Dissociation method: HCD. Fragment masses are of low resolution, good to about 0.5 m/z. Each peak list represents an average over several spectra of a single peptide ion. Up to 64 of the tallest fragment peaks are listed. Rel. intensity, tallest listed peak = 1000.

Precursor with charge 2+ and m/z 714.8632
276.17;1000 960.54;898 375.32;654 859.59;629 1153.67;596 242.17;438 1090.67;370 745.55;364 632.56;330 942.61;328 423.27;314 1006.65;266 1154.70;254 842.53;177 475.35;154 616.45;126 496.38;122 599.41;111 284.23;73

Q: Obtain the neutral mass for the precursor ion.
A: The m/z less the proton mass (1.00728), all multiplied by 2, is 1427.712 Da.

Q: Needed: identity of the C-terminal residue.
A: Lysine (K).

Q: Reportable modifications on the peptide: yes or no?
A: Yes, namely oxidation on M4.

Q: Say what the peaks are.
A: 375.32 -> y3 | 745.55 -> y7 | 859.59 -> y8 | 1006.65 -> y9 | 1153.67 -> y10 | 276.17 -> b2 | 423.27 -> b3 | 632.56 -> y11-H2O++ | 842.53 -> b7 or y8-NH3 | 1154.70 -> y10 iso1

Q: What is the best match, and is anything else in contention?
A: FQFM[Oxidation]NSALVLDK
How sure: 99%
Other candidates: none

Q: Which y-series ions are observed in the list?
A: y3, y7, y8, y9 and y10.

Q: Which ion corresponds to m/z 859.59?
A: The m/z 859.59 peak is y8, meaning the last 8 residues (NSALVLDK), charge 1+.

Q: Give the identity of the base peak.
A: The signal at m/z 276.17 is annotated b2: the first 2 residues (FQ), charge 1+.

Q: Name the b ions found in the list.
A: b2 and b3.